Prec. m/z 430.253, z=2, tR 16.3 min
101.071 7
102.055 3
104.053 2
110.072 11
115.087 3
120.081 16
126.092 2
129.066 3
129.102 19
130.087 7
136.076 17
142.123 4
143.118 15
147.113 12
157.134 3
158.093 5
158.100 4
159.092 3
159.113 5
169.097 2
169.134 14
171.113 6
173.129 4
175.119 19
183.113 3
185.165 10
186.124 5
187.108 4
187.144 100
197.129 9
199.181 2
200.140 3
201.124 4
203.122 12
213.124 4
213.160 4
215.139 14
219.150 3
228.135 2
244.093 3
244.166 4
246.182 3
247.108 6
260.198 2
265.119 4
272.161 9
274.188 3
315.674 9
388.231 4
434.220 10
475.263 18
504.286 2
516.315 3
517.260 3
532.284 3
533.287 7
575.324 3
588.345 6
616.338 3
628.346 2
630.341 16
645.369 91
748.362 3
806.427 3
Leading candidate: TIGLSAAAR [99%]
Mods: none
Chemical formula: C36H66N12O12
Intensity explained: 53%
Bond coverage: 5 of 8
Precursor neutral mass: 858.491 Da
Residues the ladder does not order: T1-I2
Fragment matches: int(IG-28) at 143.118, y1-17 at 158.093, int(IG) at 171.113, int(LS-28) at 173.129, y1 at 175.119, int(LS-18) at 183.113, a2 at 187.144, b2-18 at 197.129, int(LS) at 201.124, b2 at 215.139, a3 at 244.166, b3 at 272.161, y4 at 388.231, y5 at 475.263, y6 at 588.345, y7-17 at 628.346, y7 at 645.369

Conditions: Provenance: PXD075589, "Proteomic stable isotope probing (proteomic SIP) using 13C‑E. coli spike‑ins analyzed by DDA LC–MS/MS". The sample: organism: mouse gut microbiome with Escherichia coli spike-in; material: feces peptides spiked with E. coli peptides; treatment: 13C-labeled E. coli peptide spike-in; dose: 2 atom% 13C. The sample was digested using trypsin. Note that the data were acquired on Orbitrap Fusion with HCD fragmentation.